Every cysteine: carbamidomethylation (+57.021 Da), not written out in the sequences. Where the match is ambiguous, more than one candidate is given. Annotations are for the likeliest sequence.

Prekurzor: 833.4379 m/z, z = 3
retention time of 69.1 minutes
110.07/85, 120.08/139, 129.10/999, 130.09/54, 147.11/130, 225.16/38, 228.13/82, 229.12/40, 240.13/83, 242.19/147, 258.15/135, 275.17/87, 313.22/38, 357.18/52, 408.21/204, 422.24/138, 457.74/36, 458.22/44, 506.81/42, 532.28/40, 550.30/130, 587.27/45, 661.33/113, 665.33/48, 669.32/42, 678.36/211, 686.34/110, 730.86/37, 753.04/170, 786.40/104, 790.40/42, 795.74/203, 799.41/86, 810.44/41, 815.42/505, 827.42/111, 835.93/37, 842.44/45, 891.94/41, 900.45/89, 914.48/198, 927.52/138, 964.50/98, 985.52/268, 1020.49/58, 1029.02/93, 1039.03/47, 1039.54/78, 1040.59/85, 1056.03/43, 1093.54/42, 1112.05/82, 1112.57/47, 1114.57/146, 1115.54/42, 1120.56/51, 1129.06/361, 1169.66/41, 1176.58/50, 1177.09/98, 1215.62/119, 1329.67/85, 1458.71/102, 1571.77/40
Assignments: 147.11: y1 +K, 275.17: y2 +Q, 422.24: y3 +F, 550.30: y4 +Q, 678.36: y5 +Q, 815.42: y6 +H, 408.21: y6++, 914.48: y7 +V, 457.74: y7++, 985.52: y8 +A, 1114.57: y9 +E, 1215.62: y10 +T, 1329.67: y11 +N, 665.33: y11++, 1458.71: y12 +E, 1571.77: y13 +I, 786.40: y13++, 835.93: y14++ +V, 900.45: y15++ +E, 964.50: y16++ +K, 1029.02: y17++ +E, 1093.54: y18++ +E, 1129.06: y19++ +A, 753.04: y19+++, 795.74: y20+++ +K, 242.19: b2 +IK, 313.22: b3 +A, 927.52: b8, 1040.59: b9 +I, 1169.66: b10 +E, 842.44: b15++, 1039.03: b18++ +HQQ, 1112.57: b19++ +F, 1176.58: b20++ +Q, 129.10: y1-H2O, 130.09: y1-NH3, 258.15: y2-NH3, 661.33: y5-NH3, 891.94: y15-NH3++, 1020.49: y17-NH3++, 1120.56: y19-NH3++, 225.16: b2-NH3, 810.44: b7-H2O, 827.42: prec-H2O+++, 229.12: int(EV), 357.18: int(IEN), 458.22: int(KAEE), 110.07: immonium H, 120.08: immonium F, 1039.54: b18++ 13C, 1177.09: b20++ 13C
Candidates: {"IKAEEKEVIENTEAVHQQFQK": "99%"}
PTMs: none
Calculated monoisotopic mass: 2497.2813 Da
Precursor mass error: +4.2 ppm
Matched intensity: 89%
Cleavages seen: 20 of 20
Species: Homo sapiens
Order not fixed by the main ion series: none

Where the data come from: Organism(s): Homo sapiens. The protein sample was treated with trypsin for digestion. The peptide ions were fragmented by HCD.